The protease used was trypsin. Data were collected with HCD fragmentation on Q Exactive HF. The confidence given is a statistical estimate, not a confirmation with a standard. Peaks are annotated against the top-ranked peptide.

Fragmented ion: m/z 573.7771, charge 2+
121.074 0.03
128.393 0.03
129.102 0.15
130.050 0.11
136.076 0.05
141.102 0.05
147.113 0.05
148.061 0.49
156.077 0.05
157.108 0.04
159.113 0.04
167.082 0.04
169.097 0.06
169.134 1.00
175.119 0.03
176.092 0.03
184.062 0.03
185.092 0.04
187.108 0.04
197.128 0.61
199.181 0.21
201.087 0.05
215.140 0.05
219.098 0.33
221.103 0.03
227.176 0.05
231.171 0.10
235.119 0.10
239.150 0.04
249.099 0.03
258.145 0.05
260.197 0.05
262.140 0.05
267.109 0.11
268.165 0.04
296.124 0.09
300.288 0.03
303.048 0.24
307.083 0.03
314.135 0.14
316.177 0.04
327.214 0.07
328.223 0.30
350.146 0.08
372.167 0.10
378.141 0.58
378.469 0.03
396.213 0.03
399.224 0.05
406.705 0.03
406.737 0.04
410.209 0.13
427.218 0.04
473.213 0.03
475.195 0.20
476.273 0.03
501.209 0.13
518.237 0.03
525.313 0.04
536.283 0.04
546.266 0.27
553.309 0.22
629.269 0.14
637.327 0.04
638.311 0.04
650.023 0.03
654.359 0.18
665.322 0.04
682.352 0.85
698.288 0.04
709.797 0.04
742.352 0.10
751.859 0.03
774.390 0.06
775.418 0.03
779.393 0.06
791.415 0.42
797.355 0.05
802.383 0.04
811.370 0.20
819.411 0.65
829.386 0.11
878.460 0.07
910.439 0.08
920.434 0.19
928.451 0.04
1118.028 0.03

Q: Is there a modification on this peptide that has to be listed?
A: None.

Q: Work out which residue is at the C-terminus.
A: Glutamate, E.

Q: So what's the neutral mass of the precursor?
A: Mass (neutral) 1145.540 Da, computed as (m/z − 1.00728) × 2.

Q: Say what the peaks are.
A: y1 +E = 148.061; y2 +A = 219.098; b3 +AYH = 372.167; b4 +E = 501.209; b5 +Q = 629.269; b6 +L = 742.352; b7 +S = 829.386; b8 +V = 928.451; y1-H2O = 130.050; y2-H2O = 201.087; b7-H2O = 811.370; b8-H2O = 910.439; a4 = 473.213; imm(Y) = 136.076

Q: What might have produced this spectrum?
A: AYHEQLSVAE
Match probability: 0.99